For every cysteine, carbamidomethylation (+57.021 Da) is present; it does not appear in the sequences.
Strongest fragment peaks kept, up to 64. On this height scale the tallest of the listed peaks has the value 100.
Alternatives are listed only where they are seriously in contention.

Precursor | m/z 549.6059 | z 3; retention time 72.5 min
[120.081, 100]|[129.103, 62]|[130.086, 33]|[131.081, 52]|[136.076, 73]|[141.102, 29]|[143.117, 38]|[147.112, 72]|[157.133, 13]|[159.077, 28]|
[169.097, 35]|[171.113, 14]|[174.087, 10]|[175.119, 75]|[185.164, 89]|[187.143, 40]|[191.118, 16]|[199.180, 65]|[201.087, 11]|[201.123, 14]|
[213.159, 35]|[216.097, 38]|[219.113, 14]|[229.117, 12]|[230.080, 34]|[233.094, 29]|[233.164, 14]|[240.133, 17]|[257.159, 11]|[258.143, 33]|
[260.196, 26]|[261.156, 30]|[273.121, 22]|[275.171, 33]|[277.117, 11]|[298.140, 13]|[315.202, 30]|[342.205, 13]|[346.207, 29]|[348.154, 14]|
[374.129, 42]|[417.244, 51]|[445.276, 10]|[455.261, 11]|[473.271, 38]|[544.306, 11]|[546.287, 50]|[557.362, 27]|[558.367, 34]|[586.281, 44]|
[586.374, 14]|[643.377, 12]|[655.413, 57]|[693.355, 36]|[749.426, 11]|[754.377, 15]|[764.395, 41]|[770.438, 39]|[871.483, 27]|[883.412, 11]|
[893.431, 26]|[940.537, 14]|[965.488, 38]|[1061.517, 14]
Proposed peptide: IVNSGDPAEAFEAAQK
How sure: 0.99
Precursor mass error: +0.7 ppm
Share of listed intensity explained: 43%
Cleavages seen: 10 of 15
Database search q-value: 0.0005
Neutral mass: 1645.796 Da
Order not fixed by the main ion series: I1-V2, N3-D6, P7-A8
Interpreted peaks:
- y1, 147.112
- y2, 275.171
- y3, 346.207
- y4, 417.244
- y5, 546.287
- y6, 693.355
- y7, 764.395
- y8, 893.431
- y10, 1061.517
- b2, 213.159
- b6, 586.281
- b8, 754.377
- b9, 883.412
- y1-18, 129.103
- y1-17, 130.086
- y2-18, 257.159
- y2-17, 258.143
- a2, 185.164
- internal PAE, 298.140
- internal EAF, 348.154
- internal NSGD, 374.129
- immonium F, 120.081

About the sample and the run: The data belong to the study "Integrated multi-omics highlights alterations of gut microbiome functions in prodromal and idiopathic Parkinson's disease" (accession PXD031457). Experimental condition: organism: human gut metagenome; material: feces; clinical group: idiopathic REM sleep behaviour disorder. The proteins underwent trypsin digestion. These spectra were measured on Q Exactive HF.